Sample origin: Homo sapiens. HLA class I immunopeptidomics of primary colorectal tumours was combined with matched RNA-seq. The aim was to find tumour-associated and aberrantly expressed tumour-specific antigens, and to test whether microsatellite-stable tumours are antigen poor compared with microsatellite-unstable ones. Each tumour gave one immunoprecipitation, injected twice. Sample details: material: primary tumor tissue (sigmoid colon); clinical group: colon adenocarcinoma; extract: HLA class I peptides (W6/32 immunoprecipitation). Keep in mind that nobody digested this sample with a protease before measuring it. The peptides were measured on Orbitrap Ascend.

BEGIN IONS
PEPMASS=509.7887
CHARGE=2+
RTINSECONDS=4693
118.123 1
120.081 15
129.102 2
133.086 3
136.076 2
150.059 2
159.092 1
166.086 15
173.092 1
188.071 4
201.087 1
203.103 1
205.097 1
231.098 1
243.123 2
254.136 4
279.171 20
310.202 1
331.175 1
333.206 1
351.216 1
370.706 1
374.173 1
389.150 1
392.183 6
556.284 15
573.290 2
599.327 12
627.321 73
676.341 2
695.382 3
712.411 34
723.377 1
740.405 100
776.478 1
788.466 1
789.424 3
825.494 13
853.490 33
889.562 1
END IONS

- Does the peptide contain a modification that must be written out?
  Negative.

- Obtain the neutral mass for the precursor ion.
  (m/z − 1.00728) × 2 = 1017.563 Da.

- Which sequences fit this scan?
  REVGNAILF (0.99)

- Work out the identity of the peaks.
  immonium F (120.081), y1 (166.086), y2 (279.171), b7^2+ (370.706), b5 (556.284), a6 (599.327), b6 (627.321), a7 (712.411), b7-NH3 (723.377), b7 (740.405), a8 (825.494), b8 (853.490)

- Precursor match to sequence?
  Taking 509.7876 as the calculated m/z, the error equals +2.1 ppm.

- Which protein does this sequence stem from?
  Cytoplasmic FMR1-interacting protein 1 (CYFIP1, Q7L576), residues 998 to 1006 (other genes whose proteins hold it: 1).

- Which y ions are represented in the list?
  y1 and y2.